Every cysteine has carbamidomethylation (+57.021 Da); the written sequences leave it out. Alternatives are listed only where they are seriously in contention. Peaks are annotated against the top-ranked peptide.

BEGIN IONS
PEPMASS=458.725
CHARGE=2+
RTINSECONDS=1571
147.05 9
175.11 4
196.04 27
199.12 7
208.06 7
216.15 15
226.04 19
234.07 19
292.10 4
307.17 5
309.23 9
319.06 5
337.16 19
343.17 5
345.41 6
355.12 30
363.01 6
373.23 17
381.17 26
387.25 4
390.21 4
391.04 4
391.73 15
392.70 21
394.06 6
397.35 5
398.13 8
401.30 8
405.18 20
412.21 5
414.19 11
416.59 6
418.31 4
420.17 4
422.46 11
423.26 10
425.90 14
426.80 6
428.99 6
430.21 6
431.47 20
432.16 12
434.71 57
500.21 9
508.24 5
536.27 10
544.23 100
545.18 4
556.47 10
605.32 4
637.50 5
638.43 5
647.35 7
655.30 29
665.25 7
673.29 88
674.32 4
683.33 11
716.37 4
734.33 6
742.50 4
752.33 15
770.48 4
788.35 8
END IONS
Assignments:
ion	m/z
y1 +K	147.05
y2 +S	234.07
y3 +F	381.17
y4 +Y	544.23
y5 +E	673.29
y5++	337.16
b3 +[Formyl]-SKE	373.23
b4 +Y	536.27
b5 +F	683.33
b2-H2O	226.04
b3-H2O	355.12
b5-H2O	665.25
b6-H2O	752.33
a4	508.24
a2 or y2-H2O	216.15
y5-H2O or a5	655.30
y4 isotope	545.18
y5 isotope	674.32
Proposed peptide: [Formyl]-SKEYFSK - leaning or S[Formyl]KEYFSK - doubtful
The site of the modification is ambiguous.
Measured neutral mass: 915.435 Da

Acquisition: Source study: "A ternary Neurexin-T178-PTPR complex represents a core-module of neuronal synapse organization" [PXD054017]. Species listed for the study: Mus musculus and Rattus norvegicus. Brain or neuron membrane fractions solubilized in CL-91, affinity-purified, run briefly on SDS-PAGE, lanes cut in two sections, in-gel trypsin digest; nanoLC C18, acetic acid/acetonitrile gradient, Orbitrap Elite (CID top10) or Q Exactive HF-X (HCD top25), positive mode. The sample: material: brain membrane fraction; treatment: affinity purification with anti-NRX1-3; method: Orbitrap Elite, CID top10. Protein cleavage by trypsin. The peptide ions were fragmented by CID. Fragment masses are of low resolution, good to about 0.5 m/z.